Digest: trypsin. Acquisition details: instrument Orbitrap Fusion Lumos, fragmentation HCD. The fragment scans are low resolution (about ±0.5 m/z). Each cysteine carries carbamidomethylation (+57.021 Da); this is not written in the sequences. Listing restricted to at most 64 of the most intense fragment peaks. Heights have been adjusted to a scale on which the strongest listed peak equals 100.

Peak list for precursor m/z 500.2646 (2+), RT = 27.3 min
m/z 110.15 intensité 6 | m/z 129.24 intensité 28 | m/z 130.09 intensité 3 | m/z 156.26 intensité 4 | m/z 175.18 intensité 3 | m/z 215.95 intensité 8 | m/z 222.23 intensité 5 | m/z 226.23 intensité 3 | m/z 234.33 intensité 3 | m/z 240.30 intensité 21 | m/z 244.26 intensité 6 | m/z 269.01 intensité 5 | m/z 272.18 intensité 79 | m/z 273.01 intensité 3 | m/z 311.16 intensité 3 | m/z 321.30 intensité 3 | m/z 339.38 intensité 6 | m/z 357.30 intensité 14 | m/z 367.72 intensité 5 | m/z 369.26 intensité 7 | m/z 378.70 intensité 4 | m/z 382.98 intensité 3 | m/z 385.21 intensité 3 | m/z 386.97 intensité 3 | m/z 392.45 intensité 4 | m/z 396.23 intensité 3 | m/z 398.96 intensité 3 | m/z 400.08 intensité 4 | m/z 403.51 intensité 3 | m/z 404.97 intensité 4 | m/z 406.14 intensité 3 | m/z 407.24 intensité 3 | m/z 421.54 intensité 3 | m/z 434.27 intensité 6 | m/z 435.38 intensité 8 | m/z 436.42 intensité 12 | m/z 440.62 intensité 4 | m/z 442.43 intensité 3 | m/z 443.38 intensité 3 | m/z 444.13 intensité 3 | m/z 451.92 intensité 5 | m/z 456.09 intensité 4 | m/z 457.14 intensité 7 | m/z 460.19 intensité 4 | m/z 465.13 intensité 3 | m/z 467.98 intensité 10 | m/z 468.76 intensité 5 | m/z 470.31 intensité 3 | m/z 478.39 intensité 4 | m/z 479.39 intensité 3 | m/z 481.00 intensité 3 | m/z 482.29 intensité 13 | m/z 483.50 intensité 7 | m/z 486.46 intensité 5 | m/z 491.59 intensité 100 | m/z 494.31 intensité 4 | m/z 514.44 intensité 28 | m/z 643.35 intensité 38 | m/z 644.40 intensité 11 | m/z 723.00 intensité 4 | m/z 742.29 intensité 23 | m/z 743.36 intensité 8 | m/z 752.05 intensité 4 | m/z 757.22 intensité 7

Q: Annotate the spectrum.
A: y1 175.18 | y2 272.18 | y6 514.44 | y7 643.35 | y8 742.29 | b3 357.30 | y3-H2O 311.16 | b2-H2O 240.30 | parent-H2O^2+ 491.59 | y7 iso1 644.40 | y8 iso1 743.36

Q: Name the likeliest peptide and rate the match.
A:
1) EKVEGGAGPR (99%)